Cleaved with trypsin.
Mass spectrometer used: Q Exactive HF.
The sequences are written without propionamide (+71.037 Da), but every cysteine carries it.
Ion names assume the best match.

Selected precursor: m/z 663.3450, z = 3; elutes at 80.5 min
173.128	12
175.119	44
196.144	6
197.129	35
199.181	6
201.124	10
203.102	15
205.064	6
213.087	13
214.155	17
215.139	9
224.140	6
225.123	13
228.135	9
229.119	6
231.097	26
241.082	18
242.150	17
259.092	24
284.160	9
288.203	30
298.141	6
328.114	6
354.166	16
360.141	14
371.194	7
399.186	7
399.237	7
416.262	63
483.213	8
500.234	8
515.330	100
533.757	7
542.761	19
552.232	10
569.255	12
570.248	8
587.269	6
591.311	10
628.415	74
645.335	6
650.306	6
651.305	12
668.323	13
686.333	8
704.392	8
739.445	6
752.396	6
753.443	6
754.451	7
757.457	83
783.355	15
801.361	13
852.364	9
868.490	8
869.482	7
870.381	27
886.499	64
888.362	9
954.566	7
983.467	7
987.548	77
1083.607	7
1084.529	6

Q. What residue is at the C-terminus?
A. R (arginine).

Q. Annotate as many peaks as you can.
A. 173.128 = int. SL-28, 175.119 = y1, 197.129 = int. LT-18, 201.124 = int. SL, 203.102 = int. TE-28, 213.087 = int. TE-18, 214.155 = a2, 215.139 = int. LT, 224.140 = b2-18, 225.123 = b2-17, 228.135 = int. VQ, 231.097 = int. TE, 241.082 = int. EE-18, 242.150 = b2, 259.092 = int. EE, 288.203 = y2, 354.166 = b3-17, 360.141 = int. TEE, 371.194 = b3, 399.237 = y3-17, 416.262 = y3, 483.213 = b4-17, 500.234 = b4, 515.330 = y4, 569.255 = b5-18, 587.269 = b5, 628.415 = y5, 668.323 = b6-18, 686.333 = b6, 739.445 = y6-18, 757.457 = y6, 783.355 = b7-18, 801.361 = b7, 868.490 = y7-18, 870.381 = b8-18, 886.499 = y7, 983.467 = b9-18, 987.548 = y8, 1083.607 = y9-17

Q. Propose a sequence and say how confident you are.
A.
1. QLEESVDSLTEELVQLR (0.99)

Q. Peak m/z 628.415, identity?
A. The ion at m/z 628.415 is y5, corresponding to the last 5 residues (LVQLR), charge 1+.